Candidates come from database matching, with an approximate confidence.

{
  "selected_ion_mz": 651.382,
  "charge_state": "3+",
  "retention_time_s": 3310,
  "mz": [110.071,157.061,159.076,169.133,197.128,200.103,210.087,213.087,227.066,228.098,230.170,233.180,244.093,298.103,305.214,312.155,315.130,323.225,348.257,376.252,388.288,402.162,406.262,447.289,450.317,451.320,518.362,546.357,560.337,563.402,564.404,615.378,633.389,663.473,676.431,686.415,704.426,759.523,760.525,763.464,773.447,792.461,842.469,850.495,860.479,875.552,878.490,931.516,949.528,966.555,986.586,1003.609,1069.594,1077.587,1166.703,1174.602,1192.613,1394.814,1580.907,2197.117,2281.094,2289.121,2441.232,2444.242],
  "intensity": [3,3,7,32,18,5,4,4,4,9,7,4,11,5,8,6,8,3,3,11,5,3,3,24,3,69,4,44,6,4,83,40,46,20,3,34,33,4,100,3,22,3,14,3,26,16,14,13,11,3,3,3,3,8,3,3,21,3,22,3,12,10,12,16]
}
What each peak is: y1 +K[+304.2071] = 451.320, y2 +L = 564.404, y3 +V = 663.473, y4 +P = 760.525, y5 +D = 875.552, y6 +Q = 1003.609, b1 +[+304.2071]-A = 376.252, b2 +A = 447.289, b3 +V = 546.357, b4 +S = 633.389, b5 +A = 704.426, b7 +SS = 878.490, b8 +A = 949.528, b9 +Q = 1077.587, b10 +D = 1192.613, y6-NH3 = 986.586, b4-H2O = 615.378, b5-H2O = 686.415, b6-H2O = 773.447, b7-H2O = 860.479, b8-H2O = 931.516, b10-H2O = 1174.602, a1 = 348.257, a3 = 518.362, a5 = 676.431, a7 = 850.495, int. SA = 159.076, int. PV-CO = 169.133, int. PV = 197.128, int. AQ = 200.103, int. DP = 213.087, int. QD = 244.093, int. DPV = 312.155, int. AQD = 315.130, int. SAQD = 402.162, whole tag = 305.214
Proposed sequence: [+304.2071]-AAVSASSAQDPVLK[+304.2071] [high, 99%]
Calculated monoisotopic mass: 1951.1235 Da | Explained intensity: 81% | Protein match: Distal membrane arm assembly component 1 (Dmac1, A0ABK0L7U9) | Stretches of unproven order: none

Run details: Sampled organism(s): Rattus norvegicus. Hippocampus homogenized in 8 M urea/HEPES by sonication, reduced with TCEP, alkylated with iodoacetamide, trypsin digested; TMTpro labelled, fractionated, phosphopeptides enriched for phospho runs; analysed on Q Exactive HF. Sample details: material: hippocampus; time: aged (70 weeks old at start); tmt mix: ethanol gavage and water gavage rats; fraction: 2. The proteins had been digested by trypsin. Mass spectrometer used: Q Exactive HF.